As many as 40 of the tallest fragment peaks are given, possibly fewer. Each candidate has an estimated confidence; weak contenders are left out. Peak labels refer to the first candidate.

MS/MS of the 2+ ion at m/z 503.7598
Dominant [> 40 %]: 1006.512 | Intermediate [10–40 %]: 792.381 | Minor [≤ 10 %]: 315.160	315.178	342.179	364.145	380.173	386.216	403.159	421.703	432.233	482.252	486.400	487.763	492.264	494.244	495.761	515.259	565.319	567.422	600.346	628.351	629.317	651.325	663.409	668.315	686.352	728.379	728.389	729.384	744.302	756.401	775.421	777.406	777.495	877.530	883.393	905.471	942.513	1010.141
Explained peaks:
ion	m/z
y4	492.264
y5	629.317
y5^2+	315.160
y6	792.381
y7	905.471
b4	515.259
b5	628.351
y3-CH4SO	315.178
y5-CH4SO	565.319
y6-CH4SO	728.379
a5	600.346
precursor	1006.512
Proposed peptide: TLYHLGM[+15.9949]R - secure
PTMs: oxidation on M7
Chemical formula: C44H71N13O12S
Calculated mass: 1005.5066 Da
Precursor mass error: -1.5 ppm
Matched intensity: 73%
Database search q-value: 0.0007
Protein: Dipeptidase 1 (Dpep1, P31428)
Residues: 155-162
Species: Mus musculus
Measured neutral mass: 1005.505 Da
Stretches of unproven order: G6-R8

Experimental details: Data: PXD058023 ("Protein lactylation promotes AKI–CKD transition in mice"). The sample originates from Mus musculus. The sample: material: kidney. The protease used was trypsin. The instrument was timsTOF Pro. Multiply charged fragments may be listed at their singly charged m/z, since the data were charge-deconvoluted.